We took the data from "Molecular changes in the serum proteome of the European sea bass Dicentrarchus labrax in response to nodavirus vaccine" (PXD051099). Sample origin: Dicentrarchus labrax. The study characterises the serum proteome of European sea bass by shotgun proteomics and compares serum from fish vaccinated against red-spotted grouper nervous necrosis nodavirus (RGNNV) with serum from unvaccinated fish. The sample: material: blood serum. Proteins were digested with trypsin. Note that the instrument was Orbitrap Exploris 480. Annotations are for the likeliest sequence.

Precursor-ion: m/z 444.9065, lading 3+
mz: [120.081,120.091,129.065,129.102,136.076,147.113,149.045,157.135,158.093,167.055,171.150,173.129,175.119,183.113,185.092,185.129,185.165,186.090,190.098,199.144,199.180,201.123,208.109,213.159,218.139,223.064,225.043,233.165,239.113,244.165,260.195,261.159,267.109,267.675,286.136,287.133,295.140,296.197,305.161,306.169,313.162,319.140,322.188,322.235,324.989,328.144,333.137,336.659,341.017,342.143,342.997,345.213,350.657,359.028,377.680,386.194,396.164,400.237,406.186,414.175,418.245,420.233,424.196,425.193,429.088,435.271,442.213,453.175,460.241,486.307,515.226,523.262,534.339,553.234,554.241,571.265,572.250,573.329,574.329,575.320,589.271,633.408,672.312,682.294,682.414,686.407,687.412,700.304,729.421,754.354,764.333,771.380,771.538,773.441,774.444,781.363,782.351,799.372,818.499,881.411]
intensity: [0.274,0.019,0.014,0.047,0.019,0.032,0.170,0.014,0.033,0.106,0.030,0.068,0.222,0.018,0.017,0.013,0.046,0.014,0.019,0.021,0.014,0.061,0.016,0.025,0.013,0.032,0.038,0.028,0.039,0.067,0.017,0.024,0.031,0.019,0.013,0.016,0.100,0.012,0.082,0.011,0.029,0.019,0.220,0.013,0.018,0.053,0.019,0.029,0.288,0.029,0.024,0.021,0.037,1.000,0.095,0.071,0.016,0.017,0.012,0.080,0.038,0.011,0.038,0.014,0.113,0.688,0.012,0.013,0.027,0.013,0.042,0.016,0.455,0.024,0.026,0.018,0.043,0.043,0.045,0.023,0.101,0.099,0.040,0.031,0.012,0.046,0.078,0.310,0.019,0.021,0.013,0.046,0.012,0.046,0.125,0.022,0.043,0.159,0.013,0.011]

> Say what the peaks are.
y1 175.119; y2 322.188; y3 435.271; y3^2+ 218.139; y4 534.339; y4^2+ 267.675; y5 633.408; b3 414.175; b4 515.226; b5 572.250; b6 700.304; b6^2+ 350.657; b7 799.372; y1-NH3 158.093; y2-NH3 305.161; y3-NH3 418.245; b3-H2O 396.164; b5-H2O 554.241; b6-H2O 682.294; b6-NH3^2+ 342.143; b7-H2O 781.363; b7-NH3 782.351; b8-NH3 881.411; a6 672.312; a7 771.380; internal-VV-CO 171.150; internal-VL-CO 185.165; internal-VV 199.144; internal-VL 213.159; internal-LF-CO 233.165; internal-HT 239.113; internal-LF 261.159; internal-EH 267.109; internal-TGQ 287.133; internal-HTGQ 424.196; imm. F 120.081

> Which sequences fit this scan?
FEHTGQVVLFR
Confidence in the match: high

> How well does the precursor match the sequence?
Theoretical m/z 444.9068; mass error -0.7 ppm.

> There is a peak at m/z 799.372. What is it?
At m/z 799.372 the ion is b7, which denotes the first 7 residues (FEHTGQV), charge 1+.